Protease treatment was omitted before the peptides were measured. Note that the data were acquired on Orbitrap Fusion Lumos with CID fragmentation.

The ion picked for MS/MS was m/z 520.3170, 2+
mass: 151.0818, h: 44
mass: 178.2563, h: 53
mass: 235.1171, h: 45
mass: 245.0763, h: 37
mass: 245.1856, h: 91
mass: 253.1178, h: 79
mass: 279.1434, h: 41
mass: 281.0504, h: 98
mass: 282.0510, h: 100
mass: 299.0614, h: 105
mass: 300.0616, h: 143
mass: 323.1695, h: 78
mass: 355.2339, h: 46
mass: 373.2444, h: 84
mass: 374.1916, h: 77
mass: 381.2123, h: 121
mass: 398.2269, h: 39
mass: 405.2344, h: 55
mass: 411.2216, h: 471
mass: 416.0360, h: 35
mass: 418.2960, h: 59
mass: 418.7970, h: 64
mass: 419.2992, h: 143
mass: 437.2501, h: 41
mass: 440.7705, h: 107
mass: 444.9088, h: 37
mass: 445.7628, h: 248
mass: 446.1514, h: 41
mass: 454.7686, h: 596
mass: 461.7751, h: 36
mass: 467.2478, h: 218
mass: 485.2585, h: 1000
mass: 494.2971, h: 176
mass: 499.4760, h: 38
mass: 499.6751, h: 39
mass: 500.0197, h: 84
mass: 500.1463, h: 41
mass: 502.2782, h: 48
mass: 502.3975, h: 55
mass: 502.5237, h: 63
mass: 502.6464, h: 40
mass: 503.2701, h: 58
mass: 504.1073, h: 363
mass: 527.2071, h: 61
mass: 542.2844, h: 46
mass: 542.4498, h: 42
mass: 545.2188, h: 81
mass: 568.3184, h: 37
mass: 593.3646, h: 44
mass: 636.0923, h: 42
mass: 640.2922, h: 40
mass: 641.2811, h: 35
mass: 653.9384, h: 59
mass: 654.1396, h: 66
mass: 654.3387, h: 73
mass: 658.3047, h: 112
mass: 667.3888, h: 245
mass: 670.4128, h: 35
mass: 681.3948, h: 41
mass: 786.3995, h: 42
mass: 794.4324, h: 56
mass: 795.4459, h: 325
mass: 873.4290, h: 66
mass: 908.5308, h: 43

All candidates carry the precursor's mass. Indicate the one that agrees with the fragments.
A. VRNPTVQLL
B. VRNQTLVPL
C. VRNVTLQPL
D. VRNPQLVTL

A.

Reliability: confident, 99%
What each peak is: 245.1856 y2+ | 355.2339 y3-H2O+ | 373.2444 y3+ | 398.2269 b7++ | 445.7628 b8-H2O++ | 454.7686 b8++ | 461.7751 y8-H2O++ | 568.3184 b5+ | 667.3888 b6+ | 670.4128 y6+ | 795.4459 b7+ | 908.5308 b8+
Further peaks fit a co-eluting peptide: DENSVIKSF (2+, m/z 519.76): 245.0763 b2+ | 253.1178 y2+ | 381.2123 y3+ | 446.1514 b4+ | 494.2971 y4+ | 545.2188 b5+ | 593.3646 y5+ | 658.3047 b6+ | 786.3995 b7+ | 873.4290 b8+